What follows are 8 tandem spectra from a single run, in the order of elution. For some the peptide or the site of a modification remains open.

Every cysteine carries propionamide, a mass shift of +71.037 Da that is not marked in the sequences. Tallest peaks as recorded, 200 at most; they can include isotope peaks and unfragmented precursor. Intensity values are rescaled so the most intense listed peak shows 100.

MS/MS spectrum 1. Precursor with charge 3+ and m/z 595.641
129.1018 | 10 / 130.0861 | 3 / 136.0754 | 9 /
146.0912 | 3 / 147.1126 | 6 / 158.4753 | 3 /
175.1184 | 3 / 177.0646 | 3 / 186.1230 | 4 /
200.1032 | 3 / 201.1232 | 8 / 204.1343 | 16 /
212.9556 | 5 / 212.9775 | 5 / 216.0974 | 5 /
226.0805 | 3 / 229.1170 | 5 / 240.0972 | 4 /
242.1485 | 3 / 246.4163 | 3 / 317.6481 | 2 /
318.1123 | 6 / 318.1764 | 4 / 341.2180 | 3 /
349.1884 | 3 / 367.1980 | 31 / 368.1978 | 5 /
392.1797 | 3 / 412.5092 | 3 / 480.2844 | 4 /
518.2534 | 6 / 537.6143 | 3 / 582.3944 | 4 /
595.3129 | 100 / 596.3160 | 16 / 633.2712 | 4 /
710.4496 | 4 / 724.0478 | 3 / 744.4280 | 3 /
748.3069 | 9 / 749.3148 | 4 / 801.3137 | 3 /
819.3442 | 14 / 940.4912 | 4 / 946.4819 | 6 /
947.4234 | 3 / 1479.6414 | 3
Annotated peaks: 819.3442 = y7+, 748.3069 = y6+, 518.2534 = y4+, 710.4496 = b6+, 582.3944 = b5+, 318.1764 = y2+, 749.3148 = y6+ isotope, 175.1184 = y1+, 341.2180 = int. IQV
Top candidate: KIQVLQQQADDAEE[Methyl]R, 85%

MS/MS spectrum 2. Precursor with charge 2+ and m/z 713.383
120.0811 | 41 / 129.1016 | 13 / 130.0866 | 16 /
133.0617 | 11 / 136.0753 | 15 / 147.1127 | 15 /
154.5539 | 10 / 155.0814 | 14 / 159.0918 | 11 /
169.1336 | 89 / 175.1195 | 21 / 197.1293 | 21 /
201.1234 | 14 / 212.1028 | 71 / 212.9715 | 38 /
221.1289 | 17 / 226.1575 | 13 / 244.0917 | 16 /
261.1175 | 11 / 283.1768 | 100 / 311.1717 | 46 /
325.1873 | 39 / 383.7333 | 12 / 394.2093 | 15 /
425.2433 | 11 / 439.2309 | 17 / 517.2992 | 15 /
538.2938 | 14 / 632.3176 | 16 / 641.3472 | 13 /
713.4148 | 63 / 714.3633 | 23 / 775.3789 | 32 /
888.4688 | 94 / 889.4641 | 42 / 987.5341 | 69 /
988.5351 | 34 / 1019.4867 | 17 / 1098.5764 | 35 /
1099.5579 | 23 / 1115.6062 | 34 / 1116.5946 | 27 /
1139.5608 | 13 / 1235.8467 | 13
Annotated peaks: 283.1768 = a4+, 888.4688 = y7+, 169.1336 = int. PV-CO, 212.1028 = b3+, 987.5341 = y8+, 311.1717 = b4+, 889.4641 = y7+ isotope, 325.1873 = int. PVQ, 1098.5764 = y9-NH3+, 1115.6062 = y9+, 988.5351 = y8+ isotope, 775.3789 = y6+, 197.1293 = int. PV, 439.2309 = b5+, 130.0866 = y1-NH3+, 632.3176 = y5+, 244.0917 = int. DQ, 147.1127 = y1+, 517.2992 = y4+, 538.2938 = b6+, 155.0814 = int. GP, 129.1016 = y1-H2O+
Top candidate: GGPVQVLE[Methyl]DQELK, 90%
Source protein: Methanethiol oxidase (SELENBP1, Q2KJ32)
Species: Bos taurus

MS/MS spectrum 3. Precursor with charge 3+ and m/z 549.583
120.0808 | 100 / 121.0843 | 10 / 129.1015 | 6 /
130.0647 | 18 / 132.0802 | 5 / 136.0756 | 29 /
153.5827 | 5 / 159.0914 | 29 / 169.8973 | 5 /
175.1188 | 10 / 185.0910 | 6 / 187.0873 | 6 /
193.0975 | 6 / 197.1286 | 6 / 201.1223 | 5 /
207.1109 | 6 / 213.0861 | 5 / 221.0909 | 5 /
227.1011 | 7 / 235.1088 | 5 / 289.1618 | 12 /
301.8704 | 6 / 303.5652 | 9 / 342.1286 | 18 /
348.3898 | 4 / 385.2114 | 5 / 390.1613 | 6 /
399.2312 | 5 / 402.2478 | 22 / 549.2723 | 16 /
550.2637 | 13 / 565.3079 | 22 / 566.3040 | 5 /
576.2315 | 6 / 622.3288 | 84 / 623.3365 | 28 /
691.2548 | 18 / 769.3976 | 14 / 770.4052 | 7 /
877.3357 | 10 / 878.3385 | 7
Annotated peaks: 120.0808 = Imm-F, 622.3288 = y5+, 136.0756 = Imm-Y, 159.0914 = Imm-W, 623.3365 = y5+ isotope, 565.3079 = y4+, 402.2478 = y3+, 342.1286 = b3+, 691.2548 = b6+, 769.3976 = y6+, 289.1618 = y2+, 877.3357 = b7+, 175.1188 = y1+, 121.0843 = Imm-F isotope, 227.1011 = int. PE, 770.4052 = y6+ isotope, 878.3385 = b7+ isotope, 576.2315 = int. PEYGE, 185.0910 = a2+, 193.0975 = int. YG-CO, 221.0909 = int. YG, 213.0861 = b2+
Top candidate: DPEYGEWFGYLNR as its M+1 isotope, 99%
Source protein: N-acylglucosamine 2-epimerase (RENBP, Q2KIS1)
Species: Bos taurus

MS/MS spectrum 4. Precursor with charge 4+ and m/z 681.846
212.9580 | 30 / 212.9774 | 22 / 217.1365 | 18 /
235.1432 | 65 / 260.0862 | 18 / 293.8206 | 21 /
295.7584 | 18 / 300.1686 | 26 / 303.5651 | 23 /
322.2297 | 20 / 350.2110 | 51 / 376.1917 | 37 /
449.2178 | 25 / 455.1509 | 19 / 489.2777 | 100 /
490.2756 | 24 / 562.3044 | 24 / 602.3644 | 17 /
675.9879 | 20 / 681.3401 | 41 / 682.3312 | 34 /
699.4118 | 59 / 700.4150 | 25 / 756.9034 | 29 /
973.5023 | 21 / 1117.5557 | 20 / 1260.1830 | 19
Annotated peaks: 489.2777 = y4+, 235.1432 = a2+, 699.4118 = y6+, 350.2110 = y6++, 681.3401 = precursor++++, 376.1917 = y3+, 756.9034 = y13++, 300.1686 = int. WL, 700.4150 = y6+ isotope, 449.2178 = b3+, 562.3044 = b4+, 1117.5557 = b18++, 602.3644 = y5+
Top candidate: YVWLVYEQEGPLKCDEPILSNR as its M+2 isotope, 90%
Source protein: Phosphatidylethanolamine-binding protein 1 (PEBP1, P13696)
Species: Bos taurus

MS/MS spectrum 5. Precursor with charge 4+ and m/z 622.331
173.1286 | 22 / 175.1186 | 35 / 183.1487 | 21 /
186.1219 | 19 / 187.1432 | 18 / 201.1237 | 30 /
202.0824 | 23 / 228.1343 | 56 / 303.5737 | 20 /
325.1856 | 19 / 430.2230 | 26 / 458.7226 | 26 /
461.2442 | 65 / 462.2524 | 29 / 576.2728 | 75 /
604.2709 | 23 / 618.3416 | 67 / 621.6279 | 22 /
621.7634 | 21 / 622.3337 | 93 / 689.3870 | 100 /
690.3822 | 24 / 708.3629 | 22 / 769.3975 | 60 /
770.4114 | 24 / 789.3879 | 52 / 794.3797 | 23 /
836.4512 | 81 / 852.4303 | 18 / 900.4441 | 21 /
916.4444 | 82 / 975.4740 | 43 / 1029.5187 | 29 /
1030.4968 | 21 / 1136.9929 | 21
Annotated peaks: 916.4444 = b8+, 576.2728 = y5+, 461.2442 = y4+, 228.1343 = b2+, 789.3879 = y7+, 975.4740 = y9+, 175.1186 = y1+, 1029.5187 = b9+
Top candidate: LNVTSTWNLASPLLSVNVDGTQR as its M+1 isotope, 90%
Source protein: Propionyl-CoA carboxylase alpha chain, mitochondrial (PCCA, A0A3Q1LYL5)
Species: Bos taurus

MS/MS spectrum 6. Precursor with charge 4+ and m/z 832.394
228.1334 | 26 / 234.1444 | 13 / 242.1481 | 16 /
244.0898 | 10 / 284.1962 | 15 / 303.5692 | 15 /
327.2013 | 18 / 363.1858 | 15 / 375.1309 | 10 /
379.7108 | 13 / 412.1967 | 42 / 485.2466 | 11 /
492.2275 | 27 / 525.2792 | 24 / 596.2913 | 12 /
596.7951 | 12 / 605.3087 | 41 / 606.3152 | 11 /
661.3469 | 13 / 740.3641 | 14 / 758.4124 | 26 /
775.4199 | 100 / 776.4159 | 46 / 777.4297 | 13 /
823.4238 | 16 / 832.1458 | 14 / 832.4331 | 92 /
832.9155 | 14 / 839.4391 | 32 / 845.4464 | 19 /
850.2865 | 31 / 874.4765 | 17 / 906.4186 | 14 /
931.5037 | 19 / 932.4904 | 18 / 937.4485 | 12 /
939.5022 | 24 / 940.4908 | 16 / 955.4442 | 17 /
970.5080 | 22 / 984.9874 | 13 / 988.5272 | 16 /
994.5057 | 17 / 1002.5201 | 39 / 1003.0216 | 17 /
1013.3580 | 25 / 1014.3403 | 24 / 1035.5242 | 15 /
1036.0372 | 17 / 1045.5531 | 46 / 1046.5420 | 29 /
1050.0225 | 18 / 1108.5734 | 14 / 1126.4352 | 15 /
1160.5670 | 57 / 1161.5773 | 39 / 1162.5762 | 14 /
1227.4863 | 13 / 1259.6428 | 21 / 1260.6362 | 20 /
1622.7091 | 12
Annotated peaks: 775.4199 = y7+, 1160.5670 = y12+, 1045.5531 = y11+, 412.1967 = int. PWQ, 605.3087 = y5+, 1161.5773 = y12+ isotope, 850.2865 = b8+, 492.2275 = y4+, 228.1334 = int. QV, 1013.3580 = b9+, 525.2792 = int. PWQL, 970.5080 = y10-H2O+, 1259.6428 = y13+, 1260.6362 = y13+ isotope, 931.5037 = y9+, 327.2013 = int. QVV, 874.4765 = y8+, 242.1481 = int. QL, 988.5272 = y10+, 1126.4352 = b10+, 284.1962 = int. GII, 363.1858 = y3+, 1162.5762 = y12+ 2nd isotope, 1227.4863 = b11+, 234.1444 = y2+, 606.3152 = y5+ isotope, 244.0898 = int. NE, 375.1309 = b3+
Top candidate: MNEDTGSDYITPWQLSQVVDGGGVGIIEESK as its M+2 isotope, 80%; else MNEDTGSDYITPWQ[Deamidated]LSQVVDGGGVGIIEESK as its M+1 isotope, 10%; else MNEDTGSDYITPWQLSQ[Deamidated]VVDGGGVGIIEESK as its M+1 isotope, 10%

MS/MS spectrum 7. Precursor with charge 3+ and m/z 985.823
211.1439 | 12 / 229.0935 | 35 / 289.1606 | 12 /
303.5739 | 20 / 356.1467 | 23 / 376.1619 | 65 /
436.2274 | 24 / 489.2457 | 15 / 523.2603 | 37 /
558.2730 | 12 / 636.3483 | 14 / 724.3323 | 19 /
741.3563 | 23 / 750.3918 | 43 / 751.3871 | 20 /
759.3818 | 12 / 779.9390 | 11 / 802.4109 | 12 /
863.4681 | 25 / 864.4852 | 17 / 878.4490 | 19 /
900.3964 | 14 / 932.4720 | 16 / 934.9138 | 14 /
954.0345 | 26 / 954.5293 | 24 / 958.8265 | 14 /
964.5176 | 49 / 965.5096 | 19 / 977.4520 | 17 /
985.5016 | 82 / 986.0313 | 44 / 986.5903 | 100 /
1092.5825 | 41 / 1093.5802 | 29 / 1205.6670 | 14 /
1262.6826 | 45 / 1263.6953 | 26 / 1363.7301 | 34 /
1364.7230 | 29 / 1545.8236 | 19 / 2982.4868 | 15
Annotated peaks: 376.1619 = b3+, 964.5176 = y8+, 1262.6826 = y11+, 750.3918 = y6+, 1092.5825 = y9+, 523.2603 = y4+, 229.0935 = b2+, 1363.7301 = y12+, 1093.5802 = y9+ isotope, 1364.7230 = y12+ isotope, 1263.6953 = y11+ isotope, 863.4681 = y7+, 436.2274 = y3+, 356.1467 = int. PEE, 1545.8236 = y14-H2O+, 489.2457 = b4+, 1205.6670 = y10+, 636.3483 = y5+, 211.1439 = int. LP, 759.3818 = b7-NH3+, 289.1606 = y2+, 558.2730 = b5-H2O+
Top candidate: NNFLSSLPEEMESLTGLQTINLSFNR as its M+1 isotope, 99%
Source protein: Leucine-rich repeat-containing protein 40 (LRRC40, A0A3Q1MRT9)
Species: Bos taurus

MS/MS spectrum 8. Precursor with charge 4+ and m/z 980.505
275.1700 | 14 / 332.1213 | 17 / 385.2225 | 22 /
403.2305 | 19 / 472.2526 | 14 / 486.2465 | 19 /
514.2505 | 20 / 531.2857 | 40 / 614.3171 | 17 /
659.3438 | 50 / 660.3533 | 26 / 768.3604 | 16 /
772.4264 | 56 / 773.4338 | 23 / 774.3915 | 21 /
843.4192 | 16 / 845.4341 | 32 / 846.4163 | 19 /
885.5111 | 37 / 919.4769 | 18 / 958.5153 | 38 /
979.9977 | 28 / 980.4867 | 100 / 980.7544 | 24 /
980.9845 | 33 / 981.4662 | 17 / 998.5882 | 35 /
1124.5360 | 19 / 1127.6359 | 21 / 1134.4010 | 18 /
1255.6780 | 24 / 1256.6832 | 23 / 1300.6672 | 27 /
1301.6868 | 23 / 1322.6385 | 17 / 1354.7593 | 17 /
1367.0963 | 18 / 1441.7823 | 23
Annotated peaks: 772.4264 = y6+, 659.3438 = y5+, 531.2857 = y4+, 885.5111 = y7+, 998.5882 = y8+, 660.3533 = y5+ isotope, 773.4338 = y6+ isotope, 1441.7823 = y12+, 1127.6359 = y9+, 403.2305 = y3+, 1354.7593 = y11+, 275.1700 = y2+
Top candidate: MEASLSELSGSVAQTVTQ[Deamidated]LQMTLASVQELLIQQQQK, 25%; else MEASLSELSGSVAQTVTQLQ[Deamidated]MTLASVQELLIQQQQK, 25%; else MEASLSELSGSVAQTVTQLQMTLASVQELLIQQQQK as its M+1 isotope, 20%; else MEASLSELSGSVAQ[Deamidated]TVTQLQMTLASVQELLIQQQQK, 15%
Source protein: Peroxisomal membrane protein PEX14 (PEX14, A0AAA9S740)
Species: Bos taurus

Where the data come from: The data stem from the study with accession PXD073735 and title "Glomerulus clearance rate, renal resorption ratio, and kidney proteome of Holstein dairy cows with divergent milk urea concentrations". Sample: Bos taurus. The sample: strain: German Holstein; material: kidney cortex and medulla; medium: total mixed ration, 15% crude protein. The digest was prepared with trypsin. Acquisition was done on Q Exactive HF.